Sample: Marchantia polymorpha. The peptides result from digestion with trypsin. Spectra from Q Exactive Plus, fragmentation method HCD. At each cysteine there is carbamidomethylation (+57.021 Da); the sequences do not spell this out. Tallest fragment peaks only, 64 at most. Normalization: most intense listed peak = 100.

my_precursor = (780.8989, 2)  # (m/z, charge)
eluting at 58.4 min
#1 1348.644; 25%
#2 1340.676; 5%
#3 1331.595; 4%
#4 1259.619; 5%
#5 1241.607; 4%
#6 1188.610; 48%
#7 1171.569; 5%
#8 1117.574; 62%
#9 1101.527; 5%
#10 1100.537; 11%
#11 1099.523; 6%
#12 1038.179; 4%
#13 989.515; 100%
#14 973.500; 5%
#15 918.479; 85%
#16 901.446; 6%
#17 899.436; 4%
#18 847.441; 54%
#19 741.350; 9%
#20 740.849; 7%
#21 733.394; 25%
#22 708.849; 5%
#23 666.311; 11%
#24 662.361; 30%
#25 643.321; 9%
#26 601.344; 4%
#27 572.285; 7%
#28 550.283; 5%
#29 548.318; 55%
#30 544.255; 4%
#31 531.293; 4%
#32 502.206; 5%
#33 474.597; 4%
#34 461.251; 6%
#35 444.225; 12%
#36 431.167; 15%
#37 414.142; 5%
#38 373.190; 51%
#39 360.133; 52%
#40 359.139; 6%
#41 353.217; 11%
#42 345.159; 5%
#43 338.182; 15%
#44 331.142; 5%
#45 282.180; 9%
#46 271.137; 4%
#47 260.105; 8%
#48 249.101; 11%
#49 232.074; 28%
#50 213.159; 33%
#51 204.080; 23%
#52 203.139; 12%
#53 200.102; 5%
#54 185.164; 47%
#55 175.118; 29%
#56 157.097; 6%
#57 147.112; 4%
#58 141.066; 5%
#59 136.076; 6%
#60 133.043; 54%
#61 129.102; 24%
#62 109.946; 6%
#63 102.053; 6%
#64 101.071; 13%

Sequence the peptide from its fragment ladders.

In neutral form, the 2+ precursor at m/z 780.8989 has a mass of 1559.783 Da.

y series read C-terminus first; origin at water plus a proton (19.018):
y1 175.118: +156.100 = R
y2 338.182: +163.064 = Y
y4 548.318: +210.136 = possibly L/I + P
y5 662.361: +114.043 = N
y6 733.394: +71.033 = A
y7 847.441: +114.047 = N
y8 918.479: +71.038 = A
y9 989.515: +71.036 = A
y10 1117.574: +128.059 = Q
y11 1188.610: +71.036 = A
y12 1348.644: +160.034 = C(+57.02)
Going from the last y ion to the whole peptide (MH+): 212.15 = possibly L/I + V

b series, N-terminal residue first, counted from a proton (1.007):
b2 213.159: +212.152 = possibly L/I + V
b3 373.190: +160.031 = C(+57.02)
b4 444.225: +71.035 = A
b5 572.285: +128.060 = Q
b6 643.321: +71.036 = A
b? 899.436: +256.115 = a mass that would fit Q + Q

From these steps alone: [gap 212.152]CAQAANAN[gap 210.136]YR.

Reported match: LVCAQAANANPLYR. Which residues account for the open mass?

212.152 = LV (calculated 212.152)
210.136 = PL (calculated 210.137)
Total: 1559.788 Da calculated, 1559.783 Da from the precursor.

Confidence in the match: high
Peak assignments: [(101.071, "Imm-Q"), (133.043, "Imm-C(cam)"), (136.076, "Imm-Y"), (175.118, "y1"), (185.164, "a2"), (200.102, "AQ internal"), (204.080, "CA-CO internal"), (213.159, "b2"), (232.074, "CA internal"), (260.105, "VC internal"), (271.137, "AQA internal"), (331.142, "VCA internal"), (338.182, "y2"), (360.133, "CAQ internal"), (373.190, "b3"), (431.167, "CAQA internal"), (444.225, "b4"), (531.293, "y4-NH3"), (548.318, "y4"), (572.285, "b5"), (643.321, "b6"), (662.361, "y5"), (666.311, "y12-NH3²⁺"), (733.394, "y6"), (847.441, "y7"), (899.436, "b9"), (901.446, "y8-NH3"), (918.479, "y8"), (989.515, "y9"), (1100.537, "y10-NH3"), (1117.574, "y10"), (1188.610, "y11"), (1348.644, "y12")]